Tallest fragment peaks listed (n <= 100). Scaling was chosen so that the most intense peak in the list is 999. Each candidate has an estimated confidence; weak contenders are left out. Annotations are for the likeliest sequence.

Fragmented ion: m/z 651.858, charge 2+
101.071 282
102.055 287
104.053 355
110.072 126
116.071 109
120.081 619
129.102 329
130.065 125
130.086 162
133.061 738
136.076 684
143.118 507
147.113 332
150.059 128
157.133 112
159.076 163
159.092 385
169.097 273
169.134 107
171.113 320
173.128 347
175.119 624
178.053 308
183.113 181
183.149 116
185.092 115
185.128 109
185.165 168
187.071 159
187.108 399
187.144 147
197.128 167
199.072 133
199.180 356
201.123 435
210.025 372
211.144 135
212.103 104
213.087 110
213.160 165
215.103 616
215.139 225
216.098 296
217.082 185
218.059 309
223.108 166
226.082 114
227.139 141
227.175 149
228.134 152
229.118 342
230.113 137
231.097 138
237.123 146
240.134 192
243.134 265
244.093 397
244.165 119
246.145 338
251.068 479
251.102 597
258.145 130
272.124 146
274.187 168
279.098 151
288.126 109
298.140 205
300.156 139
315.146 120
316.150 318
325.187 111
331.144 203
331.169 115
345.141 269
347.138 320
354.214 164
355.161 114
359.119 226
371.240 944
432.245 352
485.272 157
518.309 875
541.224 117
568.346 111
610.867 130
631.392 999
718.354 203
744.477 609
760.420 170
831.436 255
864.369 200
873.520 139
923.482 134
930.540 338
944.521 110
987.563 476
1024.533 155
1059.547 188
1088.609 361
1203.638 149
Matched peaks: 102.055 immonium E | 120.081 immonium F | 175.119 y1 | 187.108 a2 | 215.103 b2 | 216.098 internal TGG | 226.082 internal GGE-H2O | 244.093 internal GGE | 274.187 y2 | 298.140 b3-H2O | 300.156 internal GEI | 316.150 b3 | 345.141 internal TGGE | 354.214 y3-NH3 | 355.161 b4-H2O | 371.240 y3 | 518.309 y4 | 541.224 b6-H2O | 631.392 y5 | 744.477 y6 | 873.520 y7 | 930.540 y8 | 987.563 y9 | 1088.609 y10 | 1203.638 y11
Likeliest peptide: VDTGGEILFPVR [99%]
Modified residues: none | Backbone bonds with an ion: 11 of 11 | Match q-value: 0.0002 | Measured neutral mass: 1301.701 Da

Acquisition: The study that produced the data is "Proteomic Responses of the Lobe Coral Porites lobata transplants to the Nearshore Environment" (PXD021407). The sample originates from Porites lobata. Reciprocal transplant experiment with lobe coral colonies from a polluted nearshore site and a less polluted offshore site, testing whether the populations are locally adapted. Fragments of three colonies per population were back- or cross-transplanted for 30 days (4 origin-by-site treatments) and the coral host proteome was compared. Recorded for this sample: material: coral fragment; extract: host S9 post-mitochondrial protein fraction, tryptic digest. Digestion of the proteins employed trypsin. Fragment spectra were generated by HCD and measured on Q Exactive.